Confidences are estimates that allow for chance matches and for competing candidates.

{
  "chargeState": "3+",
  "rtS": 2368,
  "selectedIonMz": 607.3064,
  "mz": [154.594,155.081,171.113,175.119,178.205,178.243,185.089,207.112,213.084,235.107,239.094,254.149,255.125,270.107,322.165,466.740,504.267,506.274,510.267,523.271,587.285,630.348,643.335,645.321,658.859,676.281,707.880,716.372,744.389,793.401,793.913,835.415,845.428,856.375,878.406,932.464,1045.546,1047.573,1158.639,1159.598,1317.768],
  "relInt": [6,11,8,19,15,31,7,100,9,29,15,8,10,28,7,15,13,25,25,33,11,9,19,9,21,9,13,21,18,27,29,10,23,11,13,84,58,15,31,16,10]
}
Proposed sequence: AYGPDGTLLSTTHSMLR 99%
Modifications: none
Chemical formula: C78H126N22O26S
Error: +2.2 ppm
Explained intensity: 69%
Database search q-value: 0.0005
Ion assignments: int(GP) (155.081), y1+ (175.119), a2+ (207.112), b2+ (235.107), int(GPD) (270.107), y5++ (322.165), y8++ (466.740), y4+ (506.274), y14+++ (510.267), y9++ (523.271), y11++ (630.348), y5+ (643.335), y12++ (658.859), y13++ (716.372), y6+ (744.389), y15++ (793.401), y7+ (845.428), y8+ (932.464), y9+ (1045.546), y10+ (1158.639)

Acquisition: The sample under study is from Pyropia haitanensis. The protease used was trypsin. Instrument and fragmentation method: Orbitrap Fusion Lumos, HCD.